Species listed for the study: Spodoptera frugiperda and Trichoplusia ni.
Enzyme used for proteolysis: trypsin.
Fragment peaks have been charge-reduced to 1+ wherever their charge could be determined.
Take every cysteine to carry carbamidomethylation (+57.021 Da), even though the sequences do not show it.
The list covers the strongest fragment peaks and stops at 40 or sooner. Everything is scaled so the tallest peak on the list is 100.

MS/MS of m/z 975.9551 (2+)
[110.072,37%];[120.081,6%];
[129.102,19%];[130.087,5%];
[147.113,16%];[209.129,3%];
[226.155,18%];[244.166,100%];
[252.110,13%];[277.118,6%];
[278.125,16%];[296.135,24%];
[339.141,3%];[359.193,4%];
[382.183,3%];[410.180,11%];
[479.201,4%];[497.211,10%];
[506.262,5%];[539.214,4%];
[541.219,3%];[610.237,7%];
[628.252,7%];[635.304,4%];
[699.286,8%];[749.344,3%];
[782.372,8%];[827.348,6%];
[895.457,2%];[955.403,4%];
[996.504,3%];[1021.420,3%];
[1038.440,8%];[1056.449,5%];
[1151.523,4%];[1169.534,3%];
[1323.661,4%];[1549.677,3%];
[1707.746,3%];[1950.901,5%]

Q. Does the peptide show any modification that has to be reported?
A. No reportable modification.

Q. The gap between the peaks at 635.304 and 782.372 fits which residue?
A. The peaks are 147.068 apart, matching phenylalanine (F) with residue mass 147.068.

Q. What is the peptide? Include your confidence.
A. {"SAHNSMAQQTIFEFDPK": 0.99}

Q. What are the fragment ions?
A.
imm H	110.072
imm F	120.081
y1-H2O	129.102
y1-NH3	130.087
y1	147.113
y2-H2O	226.155
y2	244.166
int(HN)	252.110
int(FE)	277.118
b3-H2O	278.125
b3	296.135
int(HNS)	339.141
y3	359.193
a4	382.183
b4	410.180
b5-H2O	479.201
b5	497.211
y4	506.262
int(FEFD)	539.214
b6-H2O	610.237
b6	628.252
y5	635.304
b7	699.286
y6	782.372
b8	827.348
y7	895.457
b9	955.403
y8	996.504
b10-H2O	1038.440
b10	1056.449
b11-H2O	1151.523
b11	1169.534
y11	1323.661
b15	1707.746
precursor	1950.901

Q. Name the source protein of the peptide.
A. Ubiquitin carboxyl-terminal hydrolase (SFRICE_002402, A0A2H1VAA4, Spodoptera frugiperda), residues 137 to 153 (shared; other genes: 1).